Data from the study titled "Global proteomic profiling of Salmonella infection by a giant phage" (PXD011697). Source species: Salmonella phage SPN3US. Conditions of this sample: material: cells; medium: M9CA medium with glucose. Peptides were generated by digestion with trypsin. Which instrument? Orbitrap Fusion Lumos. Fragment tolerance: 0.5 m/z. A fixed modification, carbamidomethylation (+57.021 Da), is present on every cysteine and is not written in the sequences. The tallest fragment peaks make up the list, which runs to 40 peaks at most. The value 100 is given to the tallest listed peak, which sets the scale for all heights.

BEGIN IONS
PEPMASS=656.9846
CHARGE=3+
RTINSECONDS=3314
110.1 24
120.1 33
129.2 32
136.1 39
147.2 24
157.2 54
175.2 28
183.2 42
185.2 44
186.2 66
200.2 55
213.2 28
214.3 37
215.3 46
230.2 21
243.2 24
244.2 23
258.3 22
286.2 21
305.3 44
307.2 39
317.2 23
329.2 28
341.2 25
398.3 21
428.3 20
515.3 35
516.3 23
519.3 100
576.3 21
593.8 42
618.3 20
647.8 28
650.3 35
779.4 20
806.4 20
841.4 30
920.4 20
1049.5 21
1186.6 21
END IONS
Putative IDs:
1. IEDNVVIHENGVENMTR (0.90)
Mods: none
Chemical formula: C81H133N25O30S
Precursor mass error: -2.6 ppm
Intensity explained: 31%
Bonds covered: 6 of 16
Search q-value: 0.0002
Residues the ladder does not order: I1-E2, D3-V5, V6-I7, H8-N10, G11-V12, E13-T16
Fragment annotation: 175.2 y1 | 650.3 y5 | 806.4 y7 | 1186.6 y10 | 593.8 y10(2+) | 576.3 y15(3+) | 243.2 b2 | 286.2 b5(2+) | 157.2 y1-H2O | 258.3 y2-H2O | 215.3 a2 | 920.4 y8 or b8 | 1049.5 y9 or b9 | 110.1 immonium H